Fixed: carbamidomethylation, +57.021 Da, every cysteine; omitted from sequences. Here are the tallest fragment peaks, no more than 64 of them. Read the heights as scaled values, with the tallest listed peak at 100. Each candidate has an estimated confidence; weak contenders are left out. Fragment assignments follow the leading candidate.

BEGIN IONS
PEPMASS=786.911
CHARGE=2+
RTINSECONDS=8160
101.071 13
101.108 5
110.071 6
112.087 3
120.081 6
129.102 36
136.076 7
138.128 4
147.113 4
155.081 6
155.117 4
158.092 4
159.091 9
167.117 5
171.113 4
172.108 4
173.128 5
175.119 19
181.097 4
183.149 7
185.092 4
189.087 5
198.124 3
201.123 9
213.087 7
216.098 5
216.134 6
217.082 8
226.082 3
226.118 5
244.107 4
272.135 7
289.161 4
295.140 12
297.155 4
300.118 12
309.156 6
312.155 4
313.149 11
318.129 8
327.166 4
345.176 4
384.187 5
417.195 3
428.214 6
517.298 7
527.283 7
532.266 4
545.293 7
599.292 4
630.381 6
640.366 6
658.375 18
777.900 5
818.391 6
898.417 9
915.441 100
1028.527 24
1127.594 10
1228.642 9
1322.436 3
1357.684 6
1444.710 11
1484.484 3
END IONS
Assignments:
101.071: imm(Q)
101.108: a1+
112.087: imm(R-NH3)
158.092: y1-NH3+
159.091: imm(W)
173.128: internal TV-CO
175.119: y1+
185.092: internal PS
189.087: internal SE-CO
198.124: b2-H2O+
201.123: internal TV
216.098: internal SQ
216.134: b2+
217.082: internal SE
244.107: internal GW
272.135: y2-NH3+
289.161: y2+
295.140: internal PSQ-H2O
300.118: internal SET-H2O
313.149: internal PSQ
318.129: internal SET
327.166: b3-H2O+
345.176: b3+
384.187: internal PSQA
417.195: internal SETV
428.214: b4-H2O+
517.298: a5+
527.283: b5-H2O+
532.266: y4+
545.293: b5+
630.381: a6+
640.366: b6-H2O+
658.375: b6+
777.900: precursor-H2O++
818.391: y7+
898.417: y8-NH3+
915.441: y8+
1028.527: y9+
1127.594: y10+
1228.642: y11+
1357.684: y12+
1444.710: y13+
Proposed peptides:
* KSETVIPSQAGWNR (prob. 0.99)
Elemental formula: C68H109N21O22; Theoretical neutral mass: 1571.8056 Da; Matched intensity: 75%; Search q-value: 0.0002; Protein: BMA-UNC-87, isoform b (Bma-unc-87, A0A5S6PJF5); Location: 323-336; Protein's organism: Brugia malayi; Observed mass: 1571.807 Da; Order not shown by the fragments: S8-A10, G11-W12

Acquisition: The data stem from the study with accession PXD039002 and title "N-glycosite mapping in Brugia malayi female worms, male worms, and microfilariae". This one is from Brugia malayi. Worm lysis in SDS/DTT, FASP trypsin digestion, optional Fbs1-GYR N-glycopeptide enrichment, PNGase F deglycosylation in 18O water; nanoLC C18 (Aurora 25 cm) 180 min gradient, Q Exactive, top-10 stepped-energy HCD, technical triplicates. The proteins were cleaved with trypsin. Run on Q Exactive.